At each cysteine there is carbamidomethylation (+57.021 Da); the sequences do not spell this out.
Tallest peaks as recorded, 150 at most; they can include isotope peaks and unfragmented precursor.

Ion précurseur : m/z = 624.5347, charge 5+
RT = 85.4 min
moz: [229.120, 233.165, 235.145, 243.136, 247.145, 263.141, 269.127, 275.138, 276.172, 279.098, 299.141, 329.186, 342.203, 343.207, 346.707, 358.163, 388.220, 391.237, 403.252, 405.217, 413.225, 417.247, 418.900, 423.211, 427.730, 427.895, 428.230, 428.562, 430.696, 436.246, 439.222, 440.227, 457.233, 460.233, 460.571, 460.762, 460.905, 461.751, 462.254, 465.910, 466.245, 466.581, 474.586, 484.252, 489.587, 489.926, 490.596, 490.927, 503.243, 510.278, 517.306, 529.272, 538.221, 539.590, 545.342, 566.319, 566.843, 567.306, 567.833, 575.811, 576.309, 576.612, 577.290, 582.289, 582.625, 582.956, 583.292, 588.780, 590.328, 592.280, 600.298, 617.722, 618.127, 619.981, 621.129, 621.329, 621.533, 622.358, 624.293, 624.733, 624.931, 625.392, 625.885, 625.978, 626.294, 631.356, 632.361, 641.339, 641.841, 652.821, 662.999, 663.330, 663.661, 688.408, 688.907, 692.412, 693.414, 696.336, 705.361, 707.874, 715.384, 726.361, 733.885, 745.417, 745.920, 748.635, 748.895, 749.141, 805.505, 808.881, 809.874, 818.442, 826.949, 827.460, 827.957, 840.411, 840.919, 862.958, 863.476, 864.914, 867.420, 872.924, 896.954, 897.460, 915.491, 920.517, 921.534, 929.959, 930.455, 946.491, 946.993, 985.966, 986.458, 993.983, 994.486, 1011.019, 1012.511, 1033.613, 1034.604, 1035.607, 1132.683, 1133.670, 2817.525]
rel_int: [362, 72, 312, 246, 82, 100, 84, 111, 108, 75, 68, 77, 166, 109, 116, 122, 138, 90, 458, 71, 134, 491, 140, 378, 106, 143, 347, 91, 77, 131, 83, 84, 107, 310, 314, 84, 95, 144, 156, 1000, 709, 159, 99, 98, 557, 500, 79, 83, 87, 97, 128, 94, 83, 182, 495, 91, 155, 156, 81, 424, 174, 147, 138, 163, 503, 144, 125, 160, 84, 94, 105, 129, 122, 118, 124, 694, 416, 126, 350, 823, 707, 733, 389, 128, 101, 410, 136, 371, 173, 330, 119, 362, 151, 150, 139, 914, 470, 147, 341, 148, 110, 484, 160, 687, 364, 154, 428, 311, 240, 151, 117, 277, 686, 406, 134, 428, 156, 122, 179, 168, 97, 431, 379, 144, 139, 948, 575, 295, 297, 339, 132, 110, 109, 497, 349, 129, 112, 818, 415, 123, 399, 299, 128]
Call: KYVKNTHATTHNAYDLEVIDIFKIER (confidence 0.99)
Modifications: none
Mass error: +4.0 ppm
Protein: Poly [ADP-ribose] polymerase 1 (PARP1, P09874)
Protein positions: 816-841
Precursor neutral mass: 3117.637 Da
Fragment ions: 229.12 -> internal DL; 235.15 -> internal YV-CO; 243.14 -> internal LE; 263.14 -> internal YV; 275.14 -> b2-NH3; 276.17 -> internal FK; 279.10 -> internal YD; 342.20 -> internal LEV; 346.71 -> y5++; 358.16 -> internal DLE; 391.24 -> b3; 403.25 -> y6++; 417.25 -> y3; 427.73 -> b7-NH3++; 427.90 -> b11+++; 436.25 -> b7++; 457.23 -> internal DLEV; 460.76 -> y7++; 465.91 -> b12+++; 466.25 -> b12+++ iso1; 466.58 -> b12+++ iso2; 489.59 -> b13+++; 489.93 -> b13+++ iso1; 517.31 -> y8++; 545.34 -> y4; 566.84 -> y9++; 582.29 -> b15+++; 619.98 -> b16+++; 621.13 -> precursor-NH3^5; 622.36 -> y10-H2O++; 631.36 -> y10++; 641.34 -> b11++; 641.84 -> b11++ iso1; 663.00 -> b17+++; 692.41 -> y5; 693.41 -> y5 iso1; 733.89 -> b13++; 745.42 -> y12++; 745.92 -> y12++ iso1; 805.51 -> y6; 818.44 -> y13-NH3++; 826.95 -> y13++; 872.92 -> b15++; 920.52 -> y7; 993.98 -> b17++; 994.49 -> b17++ iso1; 1033.61 -> y8; 1132.68 -> y9

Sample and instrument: Species sampled: Homo sapiens. Sample details: treatment: SP1 motif DNA; method: label-free; reduction/alkylation: TCEP and MMTS. The peptides result from digestion with trypsin. The experiment used HCD for fragmentation.